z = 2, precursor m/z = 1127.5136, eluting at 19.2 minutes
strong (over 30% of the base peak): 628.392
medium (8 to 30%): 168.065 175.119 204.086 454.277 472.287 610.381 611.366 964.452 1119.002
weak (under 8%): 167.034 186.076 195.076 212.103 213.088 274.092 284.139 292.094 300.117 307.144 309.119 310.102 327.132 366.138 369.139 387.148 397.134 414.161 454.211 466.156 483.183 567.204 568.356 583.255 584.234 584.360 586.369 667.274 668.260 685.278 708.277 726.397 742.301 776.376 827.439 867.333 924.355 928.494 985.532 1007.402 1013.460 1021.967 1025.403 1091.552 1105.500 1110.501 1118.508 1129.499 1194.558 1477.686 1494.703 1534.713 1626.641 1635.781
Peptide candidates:
#1 NPDSSTTGPWCYTTDPTVRR - 0.90
Elemental formula: C95H144N28O34S
Precursor mass error: +0.3 ppm
Share of listed intensity explained: 68%
Cleavages seen: 7 of 19
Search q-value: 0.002
Protein: Prothrombin (F2, P00734)
Order taken from the database: N1-P2, S5-T7, P9-D15, P16-R19
Fragment annotation: 175.12 -> y1 | 195.08 -> b2-NH3 | 212.10 -> b2 | 213.09 -> int(PD) | 284.14 -> int(PW) | 300.12 -> int(PDS) | 309.12 -> b3-H2O | 310.10 -> b3-NH3 | 327.13 -> b3 | 387.15 -> int(PWC) | 397.13 -> b4-NH3 | 414.16 -> b4 | 454.28 -> int(PTVR) | 483.18 -> b5-H2O | 584.23 -> b6-H2O | 610.38 -> y5-H2O | 611.37 -> y5-NH3 | 628.39 -> y5 | 685.28 -> b7-H2O | 726.40 -> y6-NH3 | 742.30 -> b8-H2O | 776.38 -> y13²⁺ | 827.44 -> y7-NH3 | 928.49 -> y8-NH3 | 964.45 -> y17²⁺ | 1013.46 -> y18-NH3²⁺ | 1021.97 -> y18²⁺ | 1091.55 -> y9-NH3 | 1118.51 -> precursor-H2O²⁺ | 1119.00 -> precursor-NH3²⁺ | 1194.56 -> y10-NH3 | 1477.69 -> y12-NH3 | 1494.70 -> y12 | 1534.71 -> y13-NH3 | 1626.64 -> b15 | 1635.78 -> y14-NH3

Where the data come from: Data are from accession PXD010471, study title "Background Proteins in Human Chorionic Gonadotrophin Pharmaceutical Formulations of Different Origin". Species sampled: Homo sapiens. The enzyme used for digestion was trypsin. Acquisition details: instrument Q Exactive, fragmentation HCD.